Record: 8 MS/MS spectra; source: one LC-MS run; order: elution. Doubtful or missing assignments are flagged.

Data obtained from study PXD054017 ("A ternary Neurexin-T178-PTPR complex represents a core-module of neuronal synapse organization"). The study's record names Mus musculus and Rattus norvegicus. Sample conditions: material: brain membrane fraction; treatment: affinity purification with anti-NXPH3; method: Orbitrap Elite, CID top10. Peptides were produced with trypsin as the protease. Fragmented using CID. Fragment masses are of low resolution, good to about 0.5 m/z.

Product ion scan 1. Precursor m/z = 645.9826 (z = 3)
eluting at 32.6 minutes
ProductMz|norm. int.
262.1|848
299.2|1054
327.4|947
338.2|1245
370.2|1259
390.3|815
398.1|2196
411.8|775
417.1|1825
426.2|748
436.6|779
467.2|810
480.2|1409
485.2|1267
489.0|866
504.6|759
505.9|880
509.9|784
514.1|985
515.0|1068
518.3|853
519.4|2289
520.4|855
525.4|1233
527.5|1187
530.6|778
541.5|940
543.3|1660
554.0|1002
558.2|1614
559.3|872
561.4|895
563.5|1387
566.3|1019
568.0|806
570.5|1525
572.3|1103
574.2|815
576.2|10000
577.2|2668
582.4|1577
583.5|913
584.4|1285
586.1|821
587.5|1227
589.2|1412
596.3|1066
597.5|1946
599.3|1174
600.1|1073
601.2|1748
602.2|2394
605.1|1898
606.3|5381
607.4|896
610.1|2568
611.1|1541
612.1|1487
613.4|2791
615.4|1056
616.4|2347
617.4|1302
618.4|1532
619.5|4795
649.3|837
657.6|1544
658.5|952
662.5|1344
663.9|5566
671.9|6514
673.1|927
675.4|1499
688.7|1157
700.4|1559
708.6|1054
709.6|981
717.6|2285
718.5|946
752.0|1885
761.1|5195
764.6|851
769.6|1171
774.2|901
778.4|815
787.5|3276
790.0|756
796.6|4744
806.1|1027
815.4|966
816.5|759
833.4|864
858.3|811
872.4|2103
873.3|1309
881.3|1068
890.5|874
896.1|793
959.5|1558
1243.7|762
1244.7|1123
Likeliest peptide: VGGLASGTGSATSGGTVGEQSR
Confidence: 0.99
Bonds covered: 11 of 21
Stretches of unproven order: V1-L4, A5-S6, G7-G9, T12-G14, G15-T16, S21-R22
Fragment annotation:
m/z 262.1: y2
m/z 327.4: b4
m/z 390.3: y3
m/z 485.2: b6
m/z 519.4: y4
m/z 520.4: y4 isotope
m/z 576.2: y5
m/z 577.2: y5 isotope
m/z 671.9: b17-H2O++
m/z 675.4: y6
m/z 700.4: b9
m/z 761.1: y17-H2O++
m/z 774.2: b19++
m/z 787.5: b10
m/z 796.6: y18-H2O++
m/z 815.4: y8-H2O
m/z 833.4: y8
m/z 858.3: b11
m/z 890.5: y9 or y20++
m/z 959.5: b12 or y10-H2O
m/z 1243.7: b16-H2O

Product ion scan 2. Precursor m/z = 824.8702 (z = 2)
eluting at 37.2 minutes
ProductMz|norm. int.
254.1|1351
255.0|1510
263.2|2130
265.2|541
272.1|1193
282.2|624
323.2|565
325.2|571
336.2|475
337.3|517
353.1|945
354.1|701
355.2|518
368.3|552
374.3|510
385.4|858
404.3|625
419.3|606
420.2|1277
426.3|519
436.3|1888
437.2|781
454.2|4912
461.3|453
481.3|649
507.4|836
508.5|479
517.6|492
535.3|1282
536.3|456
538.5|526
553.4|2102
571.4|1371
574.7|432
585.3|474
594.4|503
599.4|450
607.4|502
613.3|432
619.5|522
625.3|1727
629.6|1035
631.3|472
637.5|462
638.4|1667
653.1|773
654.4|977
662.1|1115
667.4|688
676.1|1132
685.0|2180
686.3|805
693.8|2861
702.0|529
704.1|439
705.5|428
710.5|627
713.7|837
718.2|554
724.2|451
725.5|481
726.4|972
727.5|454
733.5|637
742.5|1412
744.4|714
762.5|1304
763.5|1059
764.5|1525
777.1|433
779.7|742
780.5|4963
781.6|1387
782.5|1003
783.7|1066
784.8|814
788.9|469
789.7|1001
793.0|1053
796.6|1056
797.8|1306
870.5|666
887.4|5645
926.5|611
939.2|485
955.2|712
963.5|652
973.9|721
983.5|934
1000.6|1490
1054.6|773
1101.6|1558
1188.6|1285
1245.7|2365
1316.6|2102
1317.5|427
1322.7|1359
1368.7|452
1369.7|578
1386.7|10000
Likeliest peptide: M[Oxidation]GQAGSTISNSHAQPF
Confidence: 0.99
Bonds covered: 9 of 15
Stretches of unproven order: M1-Q3, S9-N10, H12-Q14, P15-F16
Fragment annotation:
m/z 263.2: y2
m/z 374.3: y3-NH3
m/z 404.3: b4
m/z 461.3: b5
m/z 599.4: y5
m/z 631.3: b7-H2O
m/z 686.3: y6
m/z 742.5: b15++ or y15-H2O++
m/z 744.4: b8-H2O
m/z 762.5: b8
m/z 870.5: y8-NH3
m/z 887.4: y8
m/z 963.5: b10
m/z 983.5: y9-NH3
m/z 1000.6: y9
m/z 1101.6: y10
m/z 1188.6: y11
m/z 1245.7: y12
m/z 1316.6: y13
m/z 1317.5: y13 isotope
m/z 1368.7: b14-H2O
m/z 1369.7: b14-NH3
m/z 1386.7: b14

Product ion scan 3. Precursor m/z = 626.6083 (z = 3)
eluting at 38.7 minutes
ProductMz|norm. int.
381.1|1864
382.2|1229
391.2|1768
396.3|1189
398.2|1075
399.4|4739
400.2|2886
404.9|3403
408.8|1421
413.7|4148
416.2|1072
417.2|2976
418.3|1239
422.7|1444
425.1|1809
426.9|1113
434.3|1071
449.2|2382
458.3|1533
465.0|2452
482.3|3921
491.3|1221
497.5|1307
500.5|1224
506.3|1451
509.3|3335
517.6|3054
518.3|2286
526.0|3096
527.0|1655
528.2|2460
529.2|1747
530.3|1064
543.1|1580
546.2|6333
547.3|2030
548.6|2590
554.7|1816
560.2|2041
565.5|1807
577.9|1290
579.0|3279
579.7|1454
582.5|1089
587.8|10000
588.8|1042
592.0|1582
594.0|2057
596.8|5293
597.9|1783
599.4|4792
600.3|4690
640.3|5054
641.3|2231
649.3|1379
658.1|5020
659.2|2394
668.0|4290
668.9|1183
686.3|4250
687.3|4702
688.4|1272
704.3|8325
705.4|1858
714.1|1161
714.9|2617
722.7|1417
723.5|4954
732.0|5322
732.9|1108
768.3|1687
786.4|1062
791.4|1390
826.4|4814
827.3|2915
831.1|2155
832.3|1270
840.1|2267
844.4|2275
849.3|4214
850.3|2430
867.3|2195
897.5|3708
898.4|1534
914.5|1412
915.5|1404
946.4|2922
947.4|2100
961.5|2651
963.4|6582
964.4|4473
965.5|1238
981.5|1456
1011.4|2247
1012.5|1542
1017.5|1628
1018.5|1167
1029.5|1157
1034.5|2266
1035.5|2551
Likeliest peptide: unassigned

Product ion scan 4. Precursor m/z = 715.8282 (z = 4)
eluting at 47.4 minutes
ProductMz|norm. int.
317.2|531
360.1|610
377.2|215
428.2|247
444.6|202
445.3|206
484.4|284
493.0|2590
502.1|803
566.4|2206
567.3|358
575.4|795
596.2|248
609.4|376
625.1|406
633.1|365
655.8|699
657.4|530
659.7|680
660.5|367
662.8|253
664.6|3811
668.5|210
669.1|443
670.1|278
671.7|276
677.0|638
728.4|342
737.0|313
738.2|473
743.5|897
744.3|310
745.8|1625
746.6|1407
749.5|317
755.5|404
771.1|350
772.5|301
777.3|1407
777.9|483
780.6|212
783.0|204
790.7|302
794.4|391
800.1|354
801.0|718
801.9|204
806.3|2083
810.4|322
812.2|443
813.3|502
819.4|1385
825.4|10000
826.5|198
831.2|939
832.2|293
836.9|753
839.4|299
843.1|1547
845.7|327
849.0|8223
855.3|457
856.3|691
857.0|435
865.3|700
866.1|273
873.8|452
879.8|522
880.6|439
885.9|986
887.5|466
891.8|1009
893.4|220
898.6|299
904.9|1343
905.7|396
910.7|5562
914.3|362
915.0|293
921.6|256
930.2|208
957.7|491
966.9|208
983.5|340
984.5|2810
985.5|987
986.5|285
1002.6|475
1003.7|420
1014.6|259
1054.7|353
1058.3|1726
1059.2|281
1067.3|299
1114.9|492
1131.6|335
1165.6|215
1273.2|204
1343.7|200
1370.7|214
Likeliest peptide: not identified

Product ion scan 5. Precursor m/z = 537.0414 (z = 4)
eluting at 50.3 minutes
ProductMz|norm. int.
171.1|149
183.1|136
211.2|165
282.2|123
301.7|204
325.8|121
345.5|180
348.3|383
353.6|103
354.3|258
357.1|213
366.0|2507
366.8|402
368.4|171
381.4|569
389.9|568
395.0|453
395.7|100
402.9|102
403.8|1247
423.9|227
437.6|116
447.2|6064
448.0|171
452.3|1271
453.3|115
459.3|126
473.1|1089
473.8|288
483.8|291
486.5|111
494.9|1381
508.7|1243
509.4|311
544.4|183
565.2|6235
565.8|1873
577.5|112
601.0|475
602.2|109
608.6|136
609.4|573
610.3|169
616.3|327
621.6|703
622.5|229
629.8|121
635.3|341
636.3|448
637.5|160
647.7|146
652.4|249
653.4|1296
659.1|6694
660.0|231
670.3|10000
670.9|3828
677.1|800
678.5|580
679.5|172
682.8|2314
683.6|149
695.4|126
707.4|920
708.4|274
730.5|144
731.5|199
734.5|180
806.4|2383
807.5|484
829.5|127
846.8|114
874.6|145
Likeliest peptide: VAAGHELQPLAIVDQ[Deamidated]RPSSR
Confidence: 0.75
Not ruled out: VAAGHELQPLAIVDQR[Deamidated]PSSR (confidence 0.10); VAAGHELQPLAIVDQRPSSR[Deamidated] (confidence 0.05)
The doubt is over which residue is modified.
Fragment annotation, assuming the first:
m/z 301.7: y5++
m/z 403.8: b8++
m/z 423.9: y7++
m/z 447.2: y12+++
m/z 452.3: b9++
m/z 473.1: y8++
m/z 508.7: b10++
m/z 565.2: b6 or y10++
m/z 601.0: b12++
m/z 653.4: y18-H2O+++ or y18-NH3+++
m/z 659.1: y18+++
m/z 670.3: y12++
m/z 678.5: b7
m/z 679.5: b7 isotope
m/z 682.8: y19+++
m/z 806.4: b8
m/z 807.5: b8 isotope

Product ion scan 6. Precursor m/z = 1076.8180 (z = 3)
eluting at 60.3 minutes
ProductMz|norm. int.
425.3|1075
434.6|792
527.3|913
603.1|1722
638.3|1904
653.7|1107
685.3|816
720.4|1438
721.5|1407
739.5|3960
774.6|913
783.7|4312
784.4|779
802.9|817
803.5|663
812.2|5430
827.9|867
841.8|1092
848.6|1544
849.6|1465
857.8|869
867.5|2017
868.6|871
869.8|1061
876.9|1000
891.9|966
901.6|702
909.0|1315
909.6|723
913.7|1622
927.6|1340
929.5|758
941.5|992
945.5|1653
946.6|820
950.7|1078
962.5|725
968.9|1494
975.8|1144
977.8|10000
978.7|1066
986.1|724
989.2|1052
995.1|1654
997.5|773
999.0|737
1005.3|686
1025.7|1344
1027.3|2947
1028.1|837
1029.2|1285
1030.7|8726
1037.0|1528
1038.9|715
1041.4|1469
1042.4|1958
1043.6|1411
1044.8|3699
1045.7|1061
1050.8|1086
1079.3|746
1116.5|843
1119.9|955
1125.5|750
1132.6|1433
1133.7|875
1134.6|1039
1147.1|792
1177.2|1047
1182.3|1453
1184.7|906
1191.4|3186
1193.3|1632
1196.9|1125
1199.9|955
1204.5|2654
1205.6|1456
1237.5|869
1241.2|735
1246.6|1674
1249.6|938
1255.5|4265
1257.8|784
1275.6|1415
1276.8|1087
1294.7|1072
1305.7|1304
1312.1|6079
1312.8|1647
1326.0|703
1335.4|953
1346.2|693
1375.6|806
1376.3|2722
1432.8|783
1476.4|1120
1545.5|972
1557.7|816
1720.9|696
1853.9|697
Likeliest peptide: DYSLQIQNVDVTDDGPYTC[Trioxidation]SVQTQHTPR
Confidence: 0.90
Bonds covered: 16 of 27
Stretches of unproven order: Y2-L4, Q5-I6, V9-D10, T12-D13, P16-Y17, S20-V21, Q24-R28
Fragment annotation:
m/z 434.6: y7++
m/z 527.3: y9++
m/z 603.1: y10++
m/z 638.3: y5
m/z 685.3: y18+++
m/z 720.4: b6
m/z 739.5: y6
m/z 783.7: y13++
m/z 812.2: y14++
m/z 848.6: b7
m/z 867.5: y7
m/z 868.6: y7 isotope
m/z 869.8: y15++
m/z 945.5: b8-NH3
m/z 946.6: b8-NH3 isotope
m/z 962.5: b8
m/z 977.8: y17++
m/z 1027.3: y18++
m/z 1038.9: y27+++
m/z 1079.3: b19-H2O++
m/z 1191.4: y21++
m/z 1204.5: y10
m/z 1205.6: y10 isotope
m/z 1255.5: y22++
m/z 1257.8: b11-H2O
m/z 1275.6: b11
m/z 1276.8: b11 isotope
m/z 1305.7: y11
m/z 1375.6: y24++
m/z 1557.7: y27++
m/z 1720.9: y15-NH3

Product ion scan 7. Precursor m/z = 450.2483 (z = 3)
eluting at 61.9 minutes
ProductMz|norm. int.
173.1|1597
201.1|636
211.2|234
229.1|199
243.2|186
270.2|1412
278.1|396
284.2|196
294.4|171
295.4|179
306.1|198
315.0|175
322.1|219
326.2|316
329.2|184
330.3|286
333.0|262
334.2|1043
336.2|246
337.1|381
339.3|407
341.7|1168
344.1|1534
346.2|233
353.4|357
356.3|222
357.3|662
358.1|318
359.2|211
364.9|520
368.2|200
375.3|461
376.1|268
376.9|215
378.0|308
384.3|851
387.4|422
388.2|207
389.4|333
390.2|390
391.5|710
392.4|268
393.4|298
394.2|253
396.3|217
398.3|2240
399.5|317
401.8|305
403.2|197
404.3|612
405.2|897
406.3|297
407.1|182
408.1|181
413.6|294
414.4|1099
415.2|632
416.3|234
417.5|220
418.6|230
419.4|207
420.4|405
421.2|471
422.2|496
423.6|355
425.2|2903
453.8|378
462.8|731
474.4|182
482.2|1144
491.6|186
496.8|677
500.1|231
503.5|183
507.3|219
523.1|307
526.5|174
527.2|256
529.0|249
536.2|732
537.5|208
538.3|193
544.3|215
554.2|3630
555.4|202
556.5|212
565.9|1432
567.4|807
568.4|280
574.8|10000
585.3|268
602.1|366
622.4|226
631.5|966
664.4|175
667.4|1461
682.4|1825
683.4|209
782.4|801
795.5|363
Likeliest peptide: SLRPLDLEFMK
Confidence: 0.95
Bonds covered: 7 of 10
Stretches of unproven order: P4-L5, F9-K11
Fragment annotation:
m/z 173.1: a2
m/z 201.1: b2
m/z 334.2: y5++
m/z 339.3: b3-H2O
m/z 341.7: b6++
m/z 357.3: b3
m/z 398.3: b7++
m/z 425.2: y3
m/z 554.2: y4
m/z 555.4: y4 isotope
m/z 565.9: y9-H2O++
m/z 567.4: b5
m/z 568.4: b5 isotope
m/z 574.8: y9++
m/z 631.5: y10++
m/z 667.4: y5
m/z 682.4: b6
m/z 683.4: b6 isotope
m/z 782.4: y6
m/z 795.5: b7

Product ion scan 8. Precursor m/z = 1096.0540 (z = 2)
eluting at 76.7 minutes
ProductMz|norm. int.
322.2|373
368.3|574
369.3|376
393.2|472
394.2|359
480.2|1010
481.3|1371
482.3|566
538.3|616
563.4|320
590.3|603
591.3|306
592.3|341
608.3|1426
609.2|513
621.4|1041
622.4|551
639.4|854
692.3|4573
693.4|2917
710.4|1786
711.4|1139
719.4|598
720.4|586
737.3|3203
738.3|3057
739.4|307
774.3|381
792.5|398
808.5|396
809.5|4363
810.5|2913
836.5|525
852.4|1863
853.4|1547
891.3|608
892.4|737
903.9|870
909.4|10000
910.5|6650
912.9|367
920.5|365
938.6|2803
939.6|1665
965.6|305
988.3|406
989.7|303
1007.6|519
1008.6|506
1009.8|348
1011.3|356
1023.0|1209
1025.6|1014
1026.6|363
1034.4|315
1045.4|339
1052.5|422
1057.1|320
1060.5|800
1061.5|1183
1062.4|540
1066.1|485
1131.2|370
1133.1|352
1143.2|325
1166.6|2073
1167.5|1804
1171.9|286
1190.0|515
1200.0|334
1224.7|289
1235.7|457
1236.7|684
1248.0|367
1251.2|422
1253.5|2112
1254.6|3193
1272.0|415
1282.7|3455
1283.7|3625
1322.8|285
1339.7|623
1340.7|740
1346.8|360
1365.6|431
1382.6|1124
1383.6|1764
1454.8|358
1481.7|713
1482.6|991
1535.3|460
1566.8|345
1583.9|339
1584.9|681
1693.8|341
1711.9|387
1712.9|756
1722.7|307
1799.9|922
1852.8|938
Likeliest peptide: [Formyl]-ILLLGTAVESAWGDEQSAFR
Confidence: 0.90
Bonds covered: 15 of 19
Stretches of unproven order: I1-L3, A11-W12, F19-R20
Fragment annotation:
m/z 322.2: y2
m/z 368.3: b3
m/z 393.2: y3
m/z 480.2: y4
m/z 481.3: b4
m/z 482.3: b4 isotope
m/z 538.3: b5
m/z 590.3: y5-H2O
m/z 608.3: y5
m/z 609.2: y5 isotope
m/z 621.4: b6-H2O
m/z 639.4: b6
m/z 710.4: b7
m/z 719.4: y6-H2O
m/z 737.3: y6
m/z 809.5: b8
m/z 810.5: b8 isotope
m/z 852.4: y7
m/z 891.3: y8-H2O
m/z 892.4: y8-NH3
m/z 909.4: y8
m/z 910.5: y8 isotope
m/z 920.5: b9-H2O
m/z 938.6: b9
m/z 939.6: b9 isotope
m/z 1007.6: b10-H2O
m/z 1025.6: b10 or y19++
m/z 1166.6: y10
m/z 1167.5: y10 isotope
m/z 1253.5: y11
m/z 1282.7: b12
m/z 1339.7: b13
m/z 1365.6: y12-NH3
m/z 1382.6: y12
m/z 1454.8: b14
m/z 1481.7: y13
m/z 1583.9: b15
m/z 1711.9: b16
m/z 1852.8: b18-NH3